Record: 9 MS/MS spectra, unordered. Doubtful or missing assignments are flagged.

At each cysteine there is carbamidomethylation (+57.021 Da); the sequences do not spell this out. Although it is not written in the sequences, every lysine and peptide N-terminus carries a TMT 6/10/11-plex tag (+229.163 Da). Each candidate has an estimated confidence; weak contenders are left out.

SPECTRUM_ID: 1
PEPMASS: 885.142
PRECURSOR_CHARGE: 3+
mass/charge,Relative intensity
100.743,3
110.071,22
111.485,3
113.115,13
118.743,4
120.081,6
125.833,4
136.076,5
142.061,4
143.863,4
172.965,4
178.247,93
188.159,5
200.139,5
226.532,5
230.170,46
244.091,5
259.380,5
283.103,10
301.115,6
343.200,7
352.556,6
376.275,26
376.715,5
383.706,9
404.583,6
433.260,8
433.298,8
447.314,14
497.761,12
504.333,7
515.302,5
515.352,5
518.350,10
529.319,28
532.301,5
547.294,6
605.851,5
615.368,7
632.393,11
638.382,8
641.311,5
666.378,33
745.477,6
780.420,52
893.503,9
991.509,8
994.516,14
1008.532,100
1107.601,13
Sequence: no peptide assigned
Measured neutral mass: 2652.404 Da

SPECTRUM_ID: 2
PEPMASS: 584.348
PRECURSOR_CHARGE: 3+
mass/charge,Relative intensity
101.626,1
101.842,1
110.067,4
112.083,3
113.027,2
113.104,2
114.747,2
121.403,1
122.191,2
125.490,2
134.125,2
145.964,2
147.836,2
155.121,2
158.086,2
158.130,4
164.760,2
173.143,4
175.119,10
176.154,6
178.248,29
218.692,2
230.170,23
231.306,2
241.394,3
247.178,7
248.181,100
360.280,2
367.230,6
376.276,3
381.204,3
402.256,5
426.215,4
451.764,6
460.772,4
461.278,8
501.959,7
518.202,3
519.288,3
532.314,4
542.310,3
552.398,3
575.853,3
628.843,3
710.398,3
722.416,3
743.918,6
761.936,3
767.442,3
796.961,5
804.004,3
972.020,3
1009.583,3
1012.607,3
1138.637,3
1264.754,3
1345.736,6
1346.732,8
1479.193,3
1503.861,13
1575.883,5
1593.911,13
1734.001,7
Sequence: unknown
Measured neutral mass: 1750.022 Da

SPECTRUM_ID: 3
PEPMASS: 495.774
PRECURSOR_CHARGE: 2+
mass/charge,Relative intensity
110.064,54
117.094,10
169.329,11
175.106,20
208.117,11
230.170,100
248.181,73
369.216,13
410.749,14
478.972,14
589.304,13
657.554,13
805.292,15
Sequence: unidentified
Measured neutral mass: 989.533 Da

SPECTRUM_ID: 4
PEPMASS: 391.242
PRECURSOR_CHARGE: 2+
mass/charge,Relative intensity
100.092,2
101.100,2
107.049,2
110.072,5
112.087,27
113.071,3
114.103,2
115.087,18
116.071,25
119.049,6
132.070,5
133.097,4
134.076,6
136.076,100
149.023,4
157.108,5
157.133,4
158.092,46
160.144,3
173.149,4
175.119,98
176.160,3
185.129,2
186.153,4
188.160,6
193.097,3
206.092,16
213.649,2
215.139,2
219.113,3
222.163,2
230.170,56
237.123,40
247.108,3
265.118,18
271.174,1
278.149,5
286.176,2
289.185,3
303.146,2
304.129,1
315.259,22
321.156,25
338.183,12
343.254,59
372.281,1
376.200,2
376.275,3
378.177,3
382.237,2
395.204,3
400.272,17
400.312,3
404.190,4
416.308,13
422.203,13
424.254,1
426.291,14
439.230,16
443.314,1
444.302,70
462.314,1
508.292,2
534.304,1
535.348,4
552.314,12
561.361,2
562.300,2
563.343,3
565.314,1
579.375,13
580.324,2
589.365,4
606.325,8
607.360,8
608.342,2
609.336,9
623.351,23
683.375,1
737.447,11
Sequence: no reliable match
Measured neutral mass: 780.469 Da

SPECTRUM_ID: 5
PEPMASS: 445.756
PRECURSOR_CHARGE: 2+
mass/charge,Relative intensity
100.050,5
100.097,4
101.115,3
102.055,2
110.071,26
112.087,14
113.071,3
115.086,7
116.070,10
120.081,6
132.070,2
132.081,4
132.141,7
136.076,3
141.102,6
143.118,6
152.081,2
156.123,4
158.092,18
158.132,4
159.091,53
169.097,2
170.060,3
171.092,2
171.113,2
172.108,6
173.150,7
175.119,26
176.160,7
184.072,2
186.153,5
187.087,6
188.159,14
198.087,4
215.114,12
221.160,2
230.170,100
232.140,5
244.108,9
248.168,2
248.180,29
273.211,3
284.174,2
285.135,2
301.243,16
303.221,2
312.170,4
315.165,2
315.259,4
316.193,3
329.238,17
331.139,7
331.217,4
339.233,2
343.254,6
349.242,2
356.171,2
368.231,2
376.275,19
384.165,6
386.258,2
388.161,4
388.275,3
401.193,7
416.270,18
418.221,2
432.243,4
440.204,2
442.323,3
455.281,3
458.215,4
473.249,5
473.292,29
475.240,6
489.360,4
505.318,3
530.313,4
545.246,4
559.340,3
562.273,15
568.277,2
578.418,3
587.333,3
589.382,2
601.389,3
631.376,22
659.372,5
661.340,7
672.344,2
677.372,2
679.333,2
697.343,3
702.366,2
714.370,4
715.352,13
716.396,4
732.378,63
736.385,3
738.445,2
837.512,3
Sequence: unknown
Measured neutral mass: 889.497 Da

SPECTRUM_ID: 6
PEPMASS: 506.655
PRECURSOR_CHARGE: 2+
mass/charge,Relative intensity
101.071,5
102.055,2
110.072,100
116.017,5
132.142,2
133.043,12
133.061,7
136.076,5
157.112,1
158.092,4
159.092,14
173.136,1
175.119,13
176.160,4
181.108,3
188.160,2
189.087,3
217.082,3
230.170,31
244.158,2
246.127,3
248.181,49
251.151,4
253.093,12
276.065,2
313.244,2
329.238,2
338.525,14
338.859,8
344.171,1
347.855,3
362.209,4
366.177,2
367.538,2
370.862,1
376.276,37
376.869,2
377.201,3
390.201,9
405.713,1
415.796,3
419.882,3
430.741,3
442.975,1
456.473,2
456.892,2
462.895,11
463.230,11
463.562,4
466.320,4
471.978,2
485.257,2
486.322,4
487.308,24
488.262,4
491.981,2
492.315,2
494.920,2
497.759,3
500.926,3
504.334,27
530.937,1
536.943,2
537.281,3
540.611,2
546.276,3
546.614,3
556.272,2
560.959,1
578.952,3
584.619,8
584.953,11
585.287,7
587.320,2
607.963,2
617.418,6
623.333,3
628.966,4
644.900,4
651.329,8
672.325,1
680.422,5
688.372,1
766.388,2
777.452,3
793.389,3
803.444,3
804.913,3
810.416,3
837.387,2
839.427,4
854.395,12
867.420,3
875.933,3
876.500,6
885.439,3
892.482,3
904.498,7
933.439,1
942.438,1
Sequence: no reliable match
Measured neutral mass: 1011.295 Da

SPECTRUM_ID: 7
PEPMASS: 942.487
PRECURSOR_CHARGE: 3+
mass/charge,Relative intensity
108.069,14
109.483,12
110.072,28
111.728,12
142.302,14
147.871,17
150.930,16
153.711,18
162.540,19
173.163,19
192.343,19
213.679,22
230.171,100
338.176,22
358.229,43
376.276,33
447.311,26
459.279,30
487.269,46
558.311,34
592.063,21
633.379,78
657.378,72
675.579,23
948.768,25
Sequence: none found
Measured neutral mass: 2824.439 Da

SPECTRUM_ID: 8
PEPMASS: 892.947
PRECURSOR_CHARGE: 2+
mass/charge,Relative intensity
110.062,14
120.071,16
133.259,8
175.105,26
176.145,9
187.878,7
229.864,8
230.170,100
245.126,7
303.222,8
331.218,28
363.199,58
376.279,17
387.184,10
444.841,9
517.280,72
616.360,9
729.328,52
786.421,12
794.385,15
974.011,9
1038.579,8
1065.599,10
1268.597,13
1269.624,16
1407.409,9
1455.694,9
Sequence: TADVTSLFGGEDTSR
ID confidence: strong, 85%
PTMs: only the fixed ones
Calculated mass: 1783.8791 Da
Matched intensity: 55%
Protein's organism: Homo sapiens
Measured neutral mass: 1783.879 Da
Order taken from the database: A2-D3, T5-D12, T13-R15
What each peak is: 363.20: y3 | 1268.60: y12 | 331.22: b1 | 517.28: b3 | 616.36: b4 | 245.13: y2-NH3 | 786.42: b6-H2O | 303.22: a1 | 230.17: tag ion

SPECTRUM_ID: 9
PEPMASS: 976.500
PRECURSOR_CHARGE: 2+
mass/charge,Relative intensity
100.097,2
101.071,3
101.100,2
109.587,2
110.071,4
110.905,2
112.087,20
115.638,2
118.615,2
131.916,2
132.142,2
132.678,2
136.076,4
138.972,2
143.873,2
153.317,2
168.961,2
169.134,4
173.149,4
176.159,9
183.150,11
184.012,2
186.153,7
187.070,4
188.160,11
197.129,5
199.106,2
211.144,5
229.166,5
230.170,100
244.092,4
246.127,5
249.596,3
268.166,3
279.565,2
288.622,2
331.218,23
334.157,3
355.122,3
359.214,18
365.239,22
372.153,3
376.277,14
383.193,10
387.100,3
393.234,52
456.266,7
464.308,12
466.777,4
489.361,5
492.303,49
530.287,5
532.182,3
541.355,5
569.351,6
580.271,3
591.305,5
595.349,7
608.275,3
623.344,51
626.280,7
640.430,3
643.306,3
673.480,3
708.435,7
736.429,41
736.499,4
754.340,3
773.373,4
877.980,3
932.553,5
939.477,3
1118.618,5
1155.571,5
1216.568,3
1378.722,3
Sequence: unknown
Measured neutral mass: 1950.985 Da

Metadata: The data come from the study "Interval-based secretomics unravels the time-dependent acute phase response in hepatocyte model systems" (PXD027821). The sample is from Homo sapiens. Digested with trypsin. Spectra were acquired on Q Exactive.